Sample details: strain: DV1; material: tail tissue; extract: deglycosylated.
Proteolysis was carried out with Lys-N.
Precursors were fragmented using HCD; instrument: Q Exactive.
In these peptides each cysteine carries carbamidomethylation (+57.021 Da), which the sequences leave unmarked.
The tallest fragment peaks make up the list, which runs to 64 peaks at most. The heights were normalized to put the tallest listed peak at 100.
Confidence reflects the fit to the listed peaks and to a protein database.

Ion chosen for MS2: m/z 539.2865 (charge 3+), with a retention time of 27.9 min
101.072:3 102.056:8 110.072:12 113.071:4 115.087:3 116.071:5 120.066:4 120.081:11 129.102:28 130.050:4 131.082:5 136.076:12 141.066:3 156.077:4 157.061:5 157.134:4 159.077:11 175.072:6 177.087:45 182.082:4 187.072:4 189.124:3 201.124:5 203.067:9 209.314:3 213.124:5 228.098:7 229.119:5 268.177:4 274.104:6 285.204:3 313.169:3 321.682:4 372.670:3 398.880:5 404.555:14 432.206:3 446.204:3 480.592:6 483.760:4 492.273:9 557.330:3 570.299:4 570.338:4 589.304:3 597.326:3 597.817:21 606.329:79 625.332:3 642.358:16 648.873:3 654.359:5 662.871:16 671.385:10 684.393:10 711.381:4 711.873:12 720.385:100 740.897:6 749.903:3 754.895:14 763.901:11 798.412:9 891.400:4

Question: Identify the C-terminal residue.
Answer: A = alanine.

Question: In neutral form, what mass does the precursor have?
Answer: 1614.838 Da, where the mass equals 3 times (m/z − 1.00728).

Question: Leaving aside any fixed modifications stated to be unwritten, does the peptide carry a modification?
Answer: No, none.

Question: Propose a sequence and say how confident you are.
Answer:
* KRELDNARLDLDSA, probability 99%

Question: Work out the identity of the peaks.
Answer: 102.056 (imm(E)), 159.077 (y2-H2O), 175.072 (int. DS-CO), 177.087 (y2), 201.124 (int. LD-CO), 203.067 (int. DS), 229.119 (int. LD), 268.177 (b2-NH3), 274.104 (y3-H2O), 285.204 (b2), 313.169 (b5-NH3^2), 321.682 (b5^2), 483.760 (b8-NH3^2), 492.273 (b8^2), 597.326 (b10-H2O^2), 597.817 (b10-NH3^2), 606.329 (b10^2), 625.332 (b5-NH3), 642.358 (b5), 654.359 (b11-NH3^2), 662.871 (b11^2), 711.381 (b12-H2O^2), 711.873 (b12-NH3^2), 720.385 (b12^2), 754.895 (b13-H2O^2), 763.901 (b13^2)